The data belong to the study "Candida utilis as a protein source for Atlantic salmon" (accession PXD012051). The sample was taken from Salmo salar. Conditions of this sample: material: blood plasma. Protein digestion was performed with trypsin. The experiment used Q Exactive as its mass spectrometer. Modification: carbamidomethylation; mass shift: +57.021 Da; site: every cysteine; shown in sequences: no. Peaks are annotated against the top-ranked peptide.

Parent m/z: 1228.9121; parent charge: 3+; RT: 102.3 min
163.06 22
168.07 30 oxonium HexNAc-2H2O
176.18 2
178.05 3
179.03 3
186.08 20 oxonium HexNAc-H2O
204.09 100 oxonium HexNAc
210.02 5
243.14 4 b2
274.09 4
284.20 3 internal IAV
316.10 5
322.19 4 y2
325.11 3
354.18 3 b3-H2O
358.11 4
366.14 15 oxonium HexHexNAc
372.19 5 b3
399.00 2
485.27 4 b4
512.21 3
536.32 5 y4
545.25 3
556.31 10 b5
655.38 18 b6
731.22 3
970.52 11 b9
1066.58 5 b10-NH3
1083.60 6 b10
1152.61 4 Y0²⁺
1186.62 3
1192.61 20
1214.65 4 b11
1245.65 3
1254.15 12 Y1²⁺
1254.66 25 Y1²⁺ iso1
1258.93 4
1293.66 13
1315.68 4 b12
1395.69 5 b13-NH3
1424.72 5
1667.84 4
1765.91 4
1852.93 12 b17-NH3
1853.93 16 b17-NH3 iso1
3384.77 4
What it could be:
  NKEIAVSVEIMTPEN[Glycan:HexNAc2Hex6]ITIFR with an M+2 precursor, probability 90%
PTMs: an N-glycan of composition HexNAc2Hex6 on N15
Theoretical neutral mass: 3681.6952 Da
Order taken from the database: N1-K2, S7-E9, P13-I16, T17-I18, F19-R20